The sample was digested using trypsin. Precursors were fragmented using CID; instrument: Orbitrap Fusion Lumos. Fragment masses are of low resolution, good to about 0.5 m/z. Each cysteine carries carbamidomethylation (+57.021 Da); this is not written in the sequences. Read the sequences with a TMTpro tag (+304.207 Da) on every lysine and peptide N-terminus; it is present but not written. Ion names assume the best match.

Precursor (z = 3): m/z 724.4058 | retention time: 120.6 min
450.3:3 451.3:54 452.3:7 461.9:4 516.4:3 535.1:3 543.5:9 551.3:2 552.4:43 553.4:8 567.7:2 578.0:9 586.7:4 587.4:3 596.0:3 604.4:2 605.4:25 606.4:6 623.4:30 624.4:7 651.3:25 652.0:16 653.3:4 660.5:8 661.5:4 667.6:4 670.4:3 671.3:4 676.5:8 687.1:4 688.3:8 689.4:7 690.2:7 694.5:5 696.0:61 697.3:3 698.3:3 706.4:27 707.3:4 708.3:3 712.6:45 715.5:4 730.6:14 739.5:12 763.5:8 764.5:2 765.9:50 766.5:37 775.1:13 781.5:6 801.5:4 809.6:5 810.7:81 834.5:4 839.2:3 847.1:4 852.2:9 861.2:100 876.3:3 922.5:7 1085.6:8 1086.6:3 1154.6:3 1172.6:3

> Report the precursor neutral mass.
Neutral mass = 3 × (m/z − 1.00728) = 2170.196 Da.

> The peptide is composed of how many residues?
15 residues in total.

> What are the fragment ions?
451.3 (y1), 452.3 (y1 isotope), 543.5 (b7^2+), 552.4 (y2), 553.4 (y2 isotope), 578.0 (b8-H2O^2+), 605.4 (y3-H2O), 623.4 (y3), 624.4 (y3 isotope), 651.3 (b9-H2O^2+), 660.5 (b9^2+), 676.5 (y4-H2O), 694.5 (y4), 696.0 (b10^2+), 730.6 (b11-H2O^2+), 739.5 (b11^2+), 763.5 (y11^2+ or y5-H2O), 765.9 (b12-H2O^2+), 775.1 (b12^2+), 781.5 (y5), 809.6 (b5), 810.7 (b13^2+), 834.5 (y6-H2O), 852.2 (b14-H2O^2+), 861.2 (b14^2+), 922.5 (b6), 1085.6 (b7), 1154.6 (b8-H2O), 1172.6 (b8)

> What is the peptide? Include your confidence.
GLGNYLYSFASAATK
Confidence: near certain, 99%

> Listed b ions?
b5, b6, b7, b8, b9, b10, b11, b12, b13 and b14.

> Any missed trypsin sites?
No missed cleavages.